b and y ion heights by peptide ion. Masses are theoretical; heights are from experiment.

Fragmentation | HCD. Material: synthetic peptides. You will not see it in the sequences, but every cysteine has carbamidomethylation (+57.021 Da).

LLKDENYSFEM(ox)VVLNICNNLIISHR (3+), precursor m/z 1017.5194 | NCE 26
175.1190 Th / 25 y1
227.1754 Th / 17 b2
312.1779 Th / 19 y2
399.2099 Th / 89 y3
470.2973 Th / 16 b4
512.2939 Th / 69 y4
563.7929 Th / 17 y9++
599.3399 Th / 14 b5
620.2982 Th / 9 b10++
620.3350 Th / 12 y10++
625.3780 Th / 28 y5
677.3564 Th / 20 y11++
693.8159 Th / 25 b11++
713.3828 Th / 11 b6
733.8984 Th / 45 y12++
738.4621 Th / 14 y6
743.3502 Th / 32 b12++
783.4327 Th / 18 y13++
832.9669 Th / 9 y14++
849.4264 Th / 11 b14++
852.5050 Th / 13 y7
876.4462 Th / 17 b7
962.9899 Th / 8 b16++
963.4782 Th / 16 b8
966.5479 Th / 35 y8
971.0059 Th / 8 y16++
1088.0562 Th / 16 y18++
1110.5466 Th / 13 b9
1126.5786 Th / 100 y9
1169.5878 Th / 21 y19++
1213.5902 Th / 7 b20++
1226.6093 Th / 15 y20++
1239.6626 Th / 24 y10
1291.1305 Th / 11 y21++
1326.6742 Th / 21 b22++
1348.6440 Th / 48 y22++
1353.7056 Th / 71 y11
1412.6915 Th / 13 y23++
1466.7897 Th / 45 y12
1485.6930 Th / 10 b12
1565.8580 Th / 25 y13
1584.7615 Th / 14 b13
1697.8455 Th / 8 b14
1811.8884 Th / 8 b15

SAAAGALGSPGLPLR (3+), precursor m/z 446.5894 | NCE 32
159.0764 Th / 100 b2
175.1190 Th / 17 y1
193.1315 Th / 7 y3++
230.1135 Th / 35 b3
249.6736 Th / 2 y4++
288.2030 Th / 4 y2
301.1506 Th / 4 b4
326.7107 Th / 14 y6++
358.1721 Th / 2 b5
385.2558 Th / 61 y3
429.2092 Th / 4 b6
498.3398 Th / 18 y4
555.3613 Th / 37 y5
652.4141 Th / 13 y6
739.4461 Th / 2 y7
783.3995 Th / 1 b10
796.4676 Th / 22 y8
909.5516 Th / 9 y9
1037.6102 Th / 2 y11

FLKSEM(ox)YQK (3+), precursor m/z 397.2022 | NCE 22
147.1128 Th / 7 y1
261.1598 Th / 9 b2
275.1714 Th / 2 y2
293.1387 Th / 1 y4++
303.1683 Th / 1 b5++
376.6860 Th / 5 b6++
438.2347 Th / 11 y3
465.2235 Th / 100 y7++
521.7655 Th / 97 y8++
585.2701 Th / 4 y4
605.3293 Th / 3 b5
714.3127 Th / 2 y5
752.3647 Th / 3 b6
801.3447 Th / 18 y6
915.4280 Th / 1 b7

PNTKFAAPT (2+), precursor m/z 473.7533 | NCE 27
212.1030 Th / 12 b2
217.1183 Th / 100 y2
288.1554 Th / 6 y3
313.1506 Th / 6 b3
330.1792 Th / 1 b6++
365.6978 Th / 3 b7++
414.2242 Th / 11 b8++
441.2456 Th / 9 b4
506.2609 Th / 1 y5
588.3140 Th / 4 b5
634.3559 Th / 6 y6
659.3511 Th / 9 b6
730.3882 Th / 60 b7
735.4036 Th / 12 y7
849.4465 Th / 14 y8

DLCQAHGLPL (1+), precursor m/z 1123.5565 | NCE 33
229.1183 Th / 3 b2
229.1547 Th / 6 y2
342.2387 Th / 2 y3
389.1489 Th / 10 b3
517.2075 Th / 10 b4
536.3191 Th / 11 y5
588.2446 Th / 25 b5
607.3562 Th / 3 y6
725.3035 Th / 26 b6
782.3250 Th / 100 b7
895.4091 Th / 62 b8
992.4619 Th / 2 b9
1008.5295 Th / 2 y9

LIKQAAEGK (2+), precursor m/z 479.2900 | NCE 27
147.1128 Th / 87 y1
204.1343 Th / 69 y2
227.1754 Th / 12 b2
333.1768 Th / 18 y3
366.2060 Th / 41 y7++
404.2140 Th / 29 y4
475.2511 Th / 76 y5
603.3097 Th / 100 y6
731.4046 Th / 26 y7
811.4672 Th / 11 b8

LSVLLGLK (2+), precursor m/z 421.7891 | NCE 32
147.1128 Th / 18 y1
201.1234 Th / 28 b2
260.1969 Th / 13 y2
300.1918 Th / 18 b3
317.2183 Th / 51 y3
413.2758 Th / 3 b4
430.3024 Th / 44 y4
543.3865 Th / 60 y5
583.3813 Th / 3 b6
642.4549 Th / 48 y6
729.4869 Th / 100 y7

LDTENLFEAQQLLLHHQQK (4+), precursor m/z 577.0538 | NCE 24
147.1128 Th / 8 y1
229.1183 Th / 21 b2
330.1660 Th / 4 b3
448.5896 Th / 7 y11+++
508.8036 Th / 9 y8++
540.2889 Th / 9 y4
540.6266 Th / 12 y13+++
572.8329 Th / 20 y9++
573.2515 Th / 23 b5
578.3213 Th / 10 y14+++
636.8622 Th / 28 y10++
672.3807 Th / 61 y11++
686.3356 Th / 39 b6
693.0323 Th / 13 y17+++
731.3747 Th / 4 y18+++
736.9020 Th / 100 y12++
810.4363 Th / 44 y13++
833.4039 Th / 7 b7
923.9998 Th / 8 y15++